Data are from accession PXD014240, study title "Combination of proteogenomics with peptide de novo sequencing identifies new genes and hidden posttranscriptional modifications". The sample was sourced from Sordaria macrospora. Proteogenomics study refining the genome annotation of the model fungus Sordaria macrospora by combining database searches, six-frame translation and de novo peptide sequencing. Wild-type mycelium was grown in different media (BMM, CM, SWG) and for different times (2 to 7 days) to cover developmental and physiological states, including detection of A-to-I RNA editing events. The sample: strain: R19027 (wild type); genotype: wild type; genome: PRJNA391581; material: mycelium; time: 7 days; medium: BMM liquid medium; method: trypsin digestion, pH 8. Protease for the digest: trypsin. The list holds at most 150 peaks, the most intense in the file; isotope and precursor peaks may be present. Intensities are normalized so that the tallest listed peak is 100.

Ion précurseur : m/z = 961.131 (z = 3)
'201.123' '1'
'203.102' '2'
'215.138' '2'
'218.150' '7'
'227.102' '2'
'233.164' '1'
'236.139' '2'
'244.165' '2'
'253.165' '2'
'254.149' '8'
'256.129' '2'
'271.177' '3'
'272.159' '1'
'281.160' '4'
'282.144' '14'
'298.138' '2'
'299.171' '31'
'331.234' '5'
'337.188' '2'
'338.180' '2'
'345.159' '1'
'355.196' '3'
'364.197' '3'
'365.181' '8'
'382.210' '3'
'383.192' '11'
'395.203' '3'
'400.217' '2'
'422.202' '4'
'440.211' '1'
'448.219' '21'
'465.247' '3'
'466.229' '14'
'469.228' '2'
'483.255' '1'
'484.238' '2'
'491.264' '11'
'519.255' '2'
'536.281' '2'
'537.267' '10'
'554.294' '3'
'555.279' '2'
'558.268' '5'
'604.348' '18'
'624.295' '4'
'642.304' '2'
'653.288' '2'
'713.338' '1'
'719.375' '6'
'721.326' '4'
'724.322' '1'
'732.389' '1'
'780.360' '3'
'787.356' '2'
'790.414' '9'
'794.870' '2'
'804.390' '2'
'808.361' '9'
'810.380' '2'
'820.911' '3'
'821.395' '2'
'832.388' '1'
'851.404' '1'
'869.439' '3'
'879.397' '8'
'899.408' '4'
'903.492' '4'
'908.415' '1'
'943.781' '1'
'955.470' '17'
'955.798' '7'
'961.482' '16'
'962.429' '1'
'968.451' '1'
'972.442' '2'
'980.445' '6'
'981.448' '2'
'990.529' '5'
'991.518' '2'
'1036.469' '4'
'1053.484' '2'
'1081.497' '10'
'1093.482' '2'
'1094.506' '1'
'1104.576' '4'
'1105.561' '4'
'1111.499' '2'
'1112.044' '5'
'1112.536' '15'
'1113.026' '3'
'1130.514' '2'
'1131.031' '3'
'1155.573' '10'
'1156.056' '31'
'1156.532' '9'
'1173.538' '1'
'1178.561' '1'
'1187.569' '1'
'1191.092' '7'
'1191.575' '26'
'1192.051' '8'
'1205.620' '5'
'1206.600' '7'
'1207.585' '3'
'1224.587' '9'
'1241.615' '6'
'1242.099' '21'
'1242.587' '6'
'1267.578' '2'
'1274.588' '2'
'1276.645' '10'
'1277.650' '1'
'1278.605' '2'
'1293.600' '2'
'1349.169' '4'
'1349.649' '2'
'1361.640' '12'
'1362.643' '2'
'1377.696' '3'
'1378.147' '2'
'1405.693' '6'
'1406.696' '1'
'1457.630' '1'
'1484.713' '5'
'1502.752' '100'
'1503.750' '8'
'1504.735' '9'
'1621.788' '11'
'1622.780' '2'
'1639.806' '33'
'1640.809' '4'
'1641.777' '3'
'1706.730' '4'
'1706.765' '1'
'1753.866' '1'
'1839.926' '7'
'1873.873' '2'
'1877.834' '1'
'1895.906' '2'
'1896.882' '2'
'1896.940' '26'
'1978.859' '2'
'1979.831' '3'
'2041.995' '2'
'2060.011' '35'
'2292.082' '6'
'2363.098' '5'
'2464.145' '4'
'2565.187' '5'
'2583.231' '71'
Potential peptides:
  QGITTASYYGSIHPEATNSLADLC[Carbamidomethyl]LAK (high, 90%)
Elemental formula: C125H197N33O43S; Share of listed intensity explained: 61%; From protein: Guanine deaminase (SMACR_08917, A0A8S8ZJU9); Location: 134-160; Protein's organism: Sordaria macrospora; Observed mass: 2880.371 Da; Order taken from the database: Q1-I3, S11-I12, A26-K27
Annotated peaks: [(1502.752, "y14"), (2583.231, "y24"), (2060.011, "y19"), (1639.806, "y15"), (299.171, "b3"), (1896.940, "y18"), (604.348, "y5"), (955.470, "parent-NH3+++"), (282.144, "b3-NH3"), (1361.640, "b13-H2O"), (1621.788, "y15-H2O"), (491.264, "y4"), (383.192, "b4-NH3"), (1276.645, "y12"), (1155.573, "y21++"), (1224.587, "b12-H2O"), (790.414, "y7"), (1503.750, "y14 13C"), (254.149, "int GIT-H2O"), (218.150, "y2"), (955.798, "parent-NH3+++ 13C"), (1191.092, "y22++"), (1839.926, "y17"), (719.375, "y6"), (2292.082, "y21-H2O"), (1241.615, "y23++"), (1405.693, "y13"), (331.234, "y3"), (2363.098, "y22-H2O"), (1112.044, "y20++"), (1205.620, "y11"), (990.529, "y9"), (281.160, "b3-H2O"), (1104.576, "y10"), (903.492, "y8"), (1640.809, "y15 13C"), (2464.145, "y23-H2O"), (395.203, "int GSIH"), (271.177, "a3"), (1131.031, "b22-NH3++"), (554.294, "b6-H2O"), (382.210, "b4-H2O"), (804.390, "b8-H2O"), (484.238, "b5-NH3"), (1622.780, "y15-H2O 13C"), (1111.499, "b11-H2O"), (642.304, "b7-NH3"), (400.217, "b4"), (215.138, "int IT"), (1873.873, "b18-H2O"), (1130.514, "b22-H2O++"), (2041.995, "y19-H2O"), (555.279, "b6-NH3"), (338.180, "int SIH"), (227.102, "int PE"), (794.870, "b15-NH3++"), (1267.578, "b24-NH3++"), (298.138, "int PEA"), (1362.643, "b13-H2O 13C"), (203.102, "int TT"), (483.255, "b5-H2O"), (272.159, "int GIT"), (201.123, "y2-NH3"), (345.159, "int C[Carbamidomethyl]LA"), (1187.569, "b23-NH3++"), (1406.696, "y13 13C"), (1277.650, "y12 13C")]